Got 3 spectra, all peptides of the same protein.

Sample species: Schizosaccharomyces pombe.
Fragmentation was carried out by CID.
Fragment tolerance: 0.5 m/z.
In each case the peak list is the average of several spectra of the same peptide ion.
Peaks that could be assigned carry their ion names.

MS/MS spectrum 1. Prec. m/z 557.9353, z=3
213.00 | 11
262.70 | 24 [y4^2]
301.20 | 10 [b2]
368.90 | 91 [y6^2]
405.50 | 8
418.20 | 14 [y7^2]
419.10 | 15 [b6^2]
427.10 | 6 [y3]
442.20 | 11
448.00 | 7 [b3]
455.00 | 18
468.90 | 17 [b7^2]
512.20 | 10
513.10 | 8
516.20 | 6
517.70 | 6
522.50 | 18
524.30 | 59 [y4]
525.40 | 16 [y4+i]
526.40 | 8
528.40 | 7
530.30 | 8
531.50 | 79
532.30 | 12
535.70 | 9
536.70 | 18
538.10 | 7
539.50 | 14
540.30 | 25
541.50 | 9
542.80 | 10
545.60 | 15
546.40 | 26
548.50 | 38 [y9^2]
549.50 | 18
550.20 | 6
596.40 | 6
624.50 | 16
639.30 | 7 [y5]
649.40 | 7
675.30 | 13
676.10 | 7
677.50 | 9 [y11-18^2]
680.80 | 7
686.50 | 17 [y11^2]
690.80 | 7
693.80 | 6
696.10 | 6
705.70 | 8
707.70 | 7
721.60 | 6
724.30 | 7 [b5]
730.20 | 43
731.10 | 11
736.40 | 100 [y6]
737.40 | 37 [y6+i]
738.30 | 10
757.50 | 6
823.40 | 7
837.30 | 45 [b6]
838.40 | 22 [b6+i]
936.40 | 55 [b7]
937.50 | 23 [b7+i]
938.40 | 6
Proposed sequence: YHFEFIVPDPHDR
Conf.: near certain, 99%
Alternative assignments: none in contention

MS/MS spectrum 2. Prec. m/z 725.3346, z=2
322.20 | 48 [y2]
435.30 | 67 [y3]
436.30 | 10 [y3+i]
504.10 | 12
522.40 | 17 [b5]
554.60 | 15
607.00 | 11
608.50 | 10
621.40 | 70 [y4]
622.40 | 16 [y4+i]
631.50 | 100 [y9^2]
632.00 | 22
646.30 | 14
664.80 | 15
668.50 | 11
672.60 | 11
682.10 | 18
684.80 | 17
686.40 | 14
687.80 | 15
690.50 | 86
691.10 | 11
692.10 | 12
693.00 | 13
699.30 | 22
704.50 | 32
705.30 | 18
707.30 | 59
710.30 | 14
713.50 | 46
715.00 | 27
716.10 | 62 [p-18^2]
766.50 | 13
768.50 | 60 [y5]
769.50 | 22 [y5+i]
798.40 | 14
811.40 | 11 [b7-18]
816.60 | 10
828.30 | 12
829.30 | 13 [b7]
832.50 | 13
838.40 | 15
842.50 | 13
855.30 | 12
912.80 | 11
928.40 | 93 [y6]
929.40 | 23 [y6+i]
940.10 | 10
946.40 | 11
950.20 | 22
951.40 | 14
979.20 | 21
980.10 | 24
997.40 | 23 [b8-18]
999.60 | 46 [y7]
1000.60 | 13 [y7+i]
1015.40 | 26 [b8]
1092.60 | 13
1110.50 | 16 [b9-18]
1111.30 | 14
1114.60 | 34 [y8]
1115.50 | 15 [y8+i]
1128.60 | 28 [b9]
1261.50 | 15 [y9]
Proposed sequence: STFDAC[Carbamidomethyl]FWLFR
Conf.: near certain, 99%
Alternative assignments: none in contention

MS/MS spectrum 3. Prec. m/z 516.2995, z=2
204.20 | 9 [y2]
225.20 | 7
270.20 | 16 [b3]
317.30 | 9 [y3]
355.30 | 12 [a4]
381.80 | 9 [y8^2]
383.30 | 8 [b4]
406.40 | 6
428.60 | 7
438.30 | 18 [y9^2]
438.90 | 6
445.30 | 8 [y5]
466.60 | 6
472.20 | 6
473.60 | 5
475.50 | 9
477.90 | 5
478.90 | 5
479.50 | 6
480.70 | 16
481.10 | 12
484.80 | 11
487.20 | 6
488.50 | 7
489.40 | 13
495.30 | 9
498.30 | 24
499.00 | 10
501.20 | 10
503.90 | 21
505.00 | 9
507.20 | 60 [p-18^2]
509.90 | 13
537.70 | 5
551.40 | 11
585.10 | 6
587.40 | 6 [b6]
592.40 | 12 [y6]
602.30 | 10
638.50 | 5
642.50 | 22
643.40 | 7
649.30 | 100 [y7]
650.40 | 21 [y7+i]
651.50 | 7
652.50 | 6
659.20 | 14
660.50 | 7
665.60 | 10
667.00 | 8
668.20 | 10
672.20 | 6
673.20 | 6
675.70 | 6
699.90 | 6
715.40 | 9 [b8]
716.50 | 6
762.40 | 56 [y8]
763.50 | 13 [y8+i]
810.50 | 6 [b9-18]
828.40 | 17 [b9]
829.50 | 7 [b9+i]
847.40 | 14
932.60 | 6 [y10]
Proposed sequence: VGIIGM[Oxidation]GAIGK
Conf.: near certain, 99%
Alternative assignments: none in contention

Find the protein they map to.
Putative 2-hydroxyacid dehydrogenase C1773.17c (SPBC1773.17c, O94574).

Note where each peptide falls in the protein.
YHFEFIVPDPHDR (29-41), STFDACFWLFR (55-65), VGIIGMGAIGK (162-172).

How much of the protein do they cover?
They cover 35 of 340 residues (10%).